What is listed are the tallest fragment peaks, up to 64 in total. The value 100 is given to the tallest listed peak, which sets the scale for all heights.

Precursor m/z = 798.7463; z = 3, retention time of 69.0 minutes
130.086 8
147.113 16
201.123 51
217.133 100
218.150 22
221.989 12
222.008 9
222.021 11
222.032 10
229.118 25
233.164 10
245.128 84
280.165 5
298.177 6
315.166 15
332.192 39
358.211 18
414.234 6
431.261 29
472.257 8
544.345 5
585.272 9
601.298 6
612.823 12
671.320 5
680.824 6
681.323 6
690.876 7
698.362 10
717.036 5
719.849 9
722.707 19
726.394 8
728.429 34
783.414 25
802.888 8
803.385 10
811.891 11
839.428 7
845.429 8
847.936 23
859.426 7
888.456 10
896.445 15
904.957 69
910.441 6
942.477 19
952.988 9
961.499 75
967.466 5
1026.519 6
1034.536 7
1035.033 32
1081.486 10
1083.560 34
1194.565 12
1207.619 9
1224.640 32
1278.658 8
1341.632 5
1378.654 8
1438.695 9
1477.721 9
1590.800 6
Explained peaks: y1 +K 147.113; y2 +A 218.150; y3 +N 332.192; y4 +V 431.261; y5 +I 544.345; y7 +PS 728.429; y8 +C[Carbamidomethyl] 888.456; y12 1224.640; y12++ 612.823; y13++ +R 690.876; y14++ +A 726.394; y15++ +N 783.414; y16++ +E 847.936; y17++ +N 904.957; y18++ +L 961.499; y19++ +F 1035.033; y20++ +P 1083.560; y20+++ 722.707; b2 +VE 229.118; y1-NH3 130.086; y3-NH3 315.166; y4-NH3 414.234; y9-NH3 942.477; y12-NH3 1207.619; y16-NH3++ 839.428; y17-NH3++ 896.445; y18-NH3++ 952.988; y19-NH3++ 1026.519; a2 201.123; a3 298.177; int(PF-CO) 217.133; int(PF) 245.128; int(PFL) 358.211; int(PFLN) 472.257; int(PFLNE) 601.298
Candidate: VEPFLNENARPPAAC[Carbamidomethyl]PSIVNAK
How sure: near certain
Modifications: carbamidomethylation on C15
Calculated monoisotopic mass: 2393.2162 Da
Bond coverage: 16 of 21
Source protein: glycerate dehydrogenase (KK1_008367, A0A151TQ93)
Protein positions: 363-384
Protein's organism: Cajanus cajan
Precursor neutral mass: 2393.217 Da
Order not fixed by the main ion series: V1-E2, P11-A14, P16-S17

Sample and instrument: The biological material was derived from Cajanus cajan. Conditions of this sample: material: leaf. Cleaved with trypsin. What were the spectra measured on? Q Exactive HF.